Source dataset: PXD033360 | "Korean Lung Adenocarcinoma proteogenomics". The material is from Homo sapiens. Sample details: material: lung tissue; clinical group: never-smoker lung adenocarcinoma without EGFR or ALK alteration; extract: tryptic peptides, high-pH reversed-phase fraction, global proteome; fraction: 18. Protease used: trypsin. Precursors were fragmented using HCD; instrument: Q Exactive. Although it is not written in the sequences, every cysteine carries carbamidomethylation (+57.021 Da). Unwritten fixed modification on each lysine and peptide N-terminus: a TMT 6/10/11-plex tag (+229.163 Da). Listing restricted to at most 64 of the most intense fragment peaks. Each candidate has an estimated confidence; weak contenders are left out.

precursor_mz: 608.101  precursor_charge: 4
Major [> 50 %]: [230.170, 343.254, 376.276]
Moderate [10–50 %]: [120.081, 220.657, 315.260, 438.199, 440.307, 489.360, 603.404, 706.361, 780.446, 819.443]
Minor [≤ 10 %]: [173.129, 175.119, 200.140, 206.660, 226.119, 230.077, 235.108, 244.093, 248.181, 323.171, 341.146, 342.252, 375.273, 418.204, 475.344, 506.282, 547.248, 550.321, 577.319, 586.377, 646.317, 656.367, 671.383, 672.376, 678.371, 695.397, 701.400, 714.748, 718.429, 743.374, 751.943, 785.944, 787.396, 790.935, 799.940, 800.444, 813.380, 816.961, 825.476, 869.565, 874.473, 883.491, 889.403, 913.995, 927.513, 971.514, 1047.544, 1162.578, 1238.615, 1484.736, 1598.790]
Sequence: LPPQDFLDRLSSLDNLK (confident, 99%)
Modifications: only the fixed ones
Theoretical neutral mass: 2428.3732 Da
Bonds covered: 11 of 16
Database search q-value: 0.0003
Protein: Cytoskeleton-associated protein 4 (CKAP4, Q07065)
Taxon: Homo sapiens
Residues whose order the peaks leave open: P3-D5, D8-R9, L10-S12
Assigned peaks: 120.081: imm. F, 226.119: int. PQ, 230.077: int. DN, 230.170: whole tag, 244.093: int. QD, 315.260: a1, 323.171: int. PPQ, 341.146: int. PQD, 343.254: b1, 376.276: y1, 438.199: int. PPQD, 440.307: b2, 489.360: y2, 586.377: y3-NH3, 603.404: y3, 656.367: b9 2+, 695.397: y10 2+, 701.400: y4-NH3, 718.429: y4, 751.943: y11 2+, 780.446: b5, 790.935: b12-H2O 2+, 799.940: b12 2+, 800.444: b12 2+ isotope, 816.961: y12-NH3 2+, 825.476: y12 2+, 874.473: y13-NH3 2+, 913.995: b14 2+, 927.513: b6